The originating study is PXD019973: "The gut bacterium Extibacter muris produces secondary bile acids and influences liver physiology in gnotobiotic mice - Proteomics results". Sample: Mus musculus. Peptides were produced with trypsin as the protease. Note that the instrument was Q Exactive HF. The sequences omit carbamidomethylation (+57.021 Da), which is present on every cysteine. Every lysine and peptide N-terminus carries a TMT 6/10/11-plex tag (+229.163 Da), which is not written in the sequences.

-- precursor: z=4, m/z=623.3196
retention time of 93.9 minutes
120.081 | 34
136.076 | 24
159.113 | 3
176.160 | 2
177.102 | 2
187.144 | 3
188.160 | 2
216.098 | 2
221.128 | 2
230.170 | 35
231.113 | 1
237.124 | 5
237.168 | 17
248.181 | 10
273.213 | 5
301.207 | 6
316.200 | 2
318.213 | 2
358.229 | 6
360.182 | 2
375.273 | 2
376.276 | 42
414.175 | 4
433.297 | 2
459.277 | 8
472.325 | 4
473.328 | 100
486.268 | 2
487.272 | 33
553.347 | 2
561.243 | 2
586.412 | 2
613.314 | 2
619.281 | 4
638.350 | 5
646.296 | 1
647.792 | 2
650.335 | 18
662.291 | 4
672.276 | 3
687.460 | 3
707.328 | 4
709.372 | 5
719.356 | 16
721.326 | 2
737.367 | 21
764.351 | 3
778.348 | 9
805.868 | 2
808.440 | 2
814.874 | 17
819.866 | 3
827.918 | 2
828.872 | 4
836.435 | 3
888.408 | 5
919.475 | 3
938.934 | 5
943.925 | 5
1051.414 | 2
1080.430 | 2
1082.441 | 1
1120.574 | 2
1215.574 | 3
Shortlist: no confident match
Precursor neutral mass: 2489.249 Da